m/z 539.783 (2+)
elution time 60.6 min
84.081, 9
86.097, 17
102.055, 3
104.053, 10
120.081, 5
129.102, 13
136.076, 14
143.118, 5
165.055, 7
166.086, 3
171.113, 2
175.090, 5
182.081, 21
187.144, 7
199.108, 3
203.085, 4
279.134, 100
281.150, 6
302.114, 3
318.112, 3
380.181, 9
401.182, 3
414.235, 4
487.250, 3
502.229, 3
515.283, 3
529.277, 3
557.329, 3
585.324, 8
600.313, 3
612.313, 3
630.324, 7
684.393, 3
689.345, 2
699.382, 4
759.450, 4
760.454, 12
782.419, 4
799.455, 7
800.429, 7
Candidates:
- GIKDWVTPY (almost certain, 99%)
Formula: C52H75N11O14
Intensity explained: 64%
Measured neutral mass: 1077.551 Da
Assignments: 182.081 (y1), 279.134 (y2), 380.181 (y3), 171.113 (b2), 414.235 (b4), 600.313 (b5), 699.382 (b6), 800.429 (b7), 199.108 (b4-NH3(2+)), 782.419 (b7-H2O), 143.118 (a2), 302.114 (int(DW)), 401.182 (int(DWV)), 502.229 (int(DWVT)), 529.277 (int(KDWV)), 84.081 (imm K-NH3), 86.097 (imm L/I), 136.076 (imm Y)

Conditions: Organisms in this study: Homo sapiens and Human immunodeficiency virus 1. The sample: strain: CD4.221-C*12:02; material: B lymphoblastoid cells; treatment: HIV-1 NL4-3 PolV472A infection; genotype: virus Pol V472A mutant; time: 3 days post infection; extract: HLA class I peptides (W6/32 immunoprecipitation); fraction: odd fraction pool. The peptides were measured without protease digestion. The peptides were measured on Q Exactive HF.